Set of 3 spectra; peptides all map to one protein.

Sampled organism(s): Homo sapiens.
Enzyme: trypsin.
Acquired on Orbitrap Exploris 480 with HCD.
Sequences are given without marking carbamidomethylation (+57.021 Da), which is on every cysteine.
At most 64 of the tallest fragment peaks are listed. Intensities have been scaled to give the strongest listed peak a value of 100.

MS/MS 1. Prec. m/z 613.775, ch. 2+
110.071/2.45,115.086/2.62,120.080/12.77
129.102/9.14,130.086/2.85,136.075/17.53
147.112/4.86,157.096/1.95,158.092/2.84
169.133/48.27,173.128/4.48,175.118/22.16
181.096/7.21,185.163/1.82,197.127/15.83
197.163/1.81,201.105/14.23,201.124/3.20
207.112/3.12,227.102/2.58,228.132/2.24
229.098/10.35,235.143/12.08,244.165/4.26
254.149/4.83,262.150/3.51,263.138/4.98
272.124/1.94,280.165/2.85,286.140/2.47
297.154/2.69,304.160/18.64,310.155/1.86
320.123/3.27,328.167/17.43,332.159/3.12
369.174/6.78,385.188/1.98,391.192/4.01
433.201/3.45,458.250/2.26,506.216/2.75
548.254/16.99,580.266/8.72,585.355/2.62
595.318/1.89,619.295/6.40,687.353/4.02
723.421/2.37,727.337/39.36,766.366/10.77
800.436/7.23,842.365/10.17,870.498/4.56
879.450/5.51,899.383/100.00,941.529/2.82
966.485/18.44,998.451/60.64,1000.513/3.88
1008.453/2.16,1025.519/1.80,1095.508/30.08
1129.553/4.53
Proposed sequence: MPVGDFFEER
Chance of being right: 0.99
Alternative assignments: n/a
Labelled peaks: y1 = 175.12, y2 = 304.16, y3 = 433.20, y4 = 580.27, y5 = 727.34, y6 = 842.37, y7 = 899.38, y8 = 998.45, y9 = 1095.51, y9²⁺ = 548.25, b2 = 229.10, b3 = 328.17, b4 = 385.19, y1-NH3 = 158.09, b3-H2O = 310.16, a2 = 201.11, int. VG-CO = 129.10, int. VG = 157.10, int. PV-CO = 169.13, int. PV = 197.13, int. PVG = 254.15, int. VGD = 272.12, int. GDF = 320.12, int. PVGD = 369.17, immonium F = 120.08

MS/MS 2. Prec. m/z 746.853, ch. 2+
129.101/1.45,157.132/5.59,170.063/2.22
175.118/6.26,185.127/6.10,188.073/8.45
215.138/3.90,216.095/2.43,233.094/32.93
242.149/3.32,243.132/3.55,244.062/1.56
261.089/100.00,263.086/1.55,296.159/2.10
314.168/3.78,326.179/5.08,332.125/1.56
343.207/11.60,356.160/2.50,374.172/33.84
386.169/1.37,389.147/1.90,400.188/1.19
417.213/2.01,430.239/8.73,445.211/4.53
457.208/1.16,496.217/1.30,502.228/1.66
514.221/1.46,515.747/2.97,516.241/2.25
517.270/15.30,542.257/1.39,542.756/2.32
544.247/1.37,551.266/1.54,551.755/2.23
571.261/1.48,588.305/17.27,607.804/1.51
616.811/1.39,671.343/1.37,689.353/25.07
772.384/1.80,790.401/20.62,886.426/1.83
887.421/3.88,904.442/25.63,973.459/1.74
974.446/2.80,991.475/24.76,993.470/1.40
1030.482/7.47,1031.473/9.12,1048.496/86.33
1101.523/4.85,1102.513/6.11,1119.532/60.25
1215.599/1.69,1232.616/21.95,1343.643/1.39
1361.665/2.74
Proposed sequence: MELAGSNTTASSPAR
Chance of being right: 0.99
Alternative assignments: n/a
Labelled peaks: y1 = 175.12, y3 = 343.21, y4 = 430.24, y5 = 517.27, y6 = 588.31, y7 = 689.35, y8 = 790.40, y9 = 904.44, y10 = 991.48, y11 = 1048.50, y12 = 1119.53, y13 = 1232.62, y13²⁺ = 616.81, y14 = 1361.67, b2 = 261.09, b3 = 374.17, b4 = 445.21, b5 = 502.23, y3-NH3 = 326.18, y7-H2O = 671.34, y8-H2O = 772.38, y9-H2O = 886.43, y9-NH3 = 887.42, y10-H2O = 973.46, y10-NH3 = 974.45, y11-H2O = 1030.48, y11-NH3 = 1031.47, y11-H2O²⁺ = 515.75, y11-NH3²⁺ = 516.24, y12-H2O = 1101.52, y12-NH3 = 1102.51, y12-H2O²⁺ = 551.27, y12-NH3²⁺ = 551.76, y13-NH3 = 1215.60, y13-H2O²⁺ = 607.80, y14-H2O = 1343.64, b3-H2O = 356.16, a2 = 233.09, a4 = 417.21, int. LA-CO = 157.13, int. LA = 185.13, int. EL-CO = 215.14, int. NT = 216.10, int. LAG = 242.15, int. EL = 243.13, int. ELA-H2O = 296.16, int. ELA = 314.17

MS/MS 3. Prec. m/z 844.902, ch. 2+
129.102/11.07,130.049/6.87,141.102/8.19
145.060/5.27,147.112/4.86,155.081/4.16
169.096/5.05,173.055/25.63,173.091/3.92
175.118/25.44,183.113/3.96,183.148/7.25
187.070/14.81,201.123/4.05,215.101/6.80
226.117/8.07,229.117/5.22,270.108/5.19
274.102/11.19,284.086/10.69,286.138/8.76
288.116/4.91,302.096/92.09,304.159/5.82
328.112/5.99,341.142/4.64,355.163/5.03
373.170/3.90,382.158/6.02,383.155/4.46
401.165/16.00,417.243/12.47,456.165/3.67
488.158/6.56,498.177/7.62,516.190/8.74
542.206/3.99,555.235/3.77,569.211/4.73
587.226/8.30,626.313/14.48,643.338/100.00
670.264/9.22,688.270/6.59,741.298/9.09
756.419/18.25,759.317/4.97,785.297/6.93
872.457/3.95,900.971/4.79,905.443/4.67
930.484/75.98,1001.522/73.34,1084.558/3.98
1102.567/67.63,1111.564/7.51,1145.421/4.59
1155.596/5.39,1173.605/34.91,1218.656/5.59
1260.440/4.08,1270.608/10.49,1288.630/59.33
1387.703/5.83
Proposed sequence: DGEVDATASSIPELER
Chance of being right: 0.90
Alternative assignments: n/a
Labelled peaks: y1 = 175.12, y2 = 304.16, y3 = 417.24, y5 = 643.34, y6 = 756.42, y8 = 930.48, y9 = 1001.52, y10 = 1102.57, y11 = 1173.61, y12 = 1288.63, y13 = 1387.70, b2 = 173.06, b3 = 302.10, b4 = 401.17, b5 = 516.19, b6 = 587.23, b7 = 688.27, b8 = 759.32, y5-NH3 = 626.31, y10-H2O = 1084.56, y11-H2O = 1155.60, y12-H2O = 1270.61, b3-H2O = 284.09, b4-H2O = 383.16, b5-H2O = 498.18, b7-H2O = 670.26, b8-H2O = 741.30, a2 = 145.06, a3 = 274.10, a4 = 373.17, int. AT-H2O = 155.08, int. AT = 173.09, int. SI-H2O = 183.11, int. GE = 187.07, int. SI = 201.12, int. VD = 215.10, int. EV = 229.12, int. DAT-H2O = 270.11, int. GEV = 286.14, int. DAT = 288.12

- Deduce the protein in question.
  Bromodomain adjacent to zinc finger domain protein 2A (BAZ2A, Q9UIF9).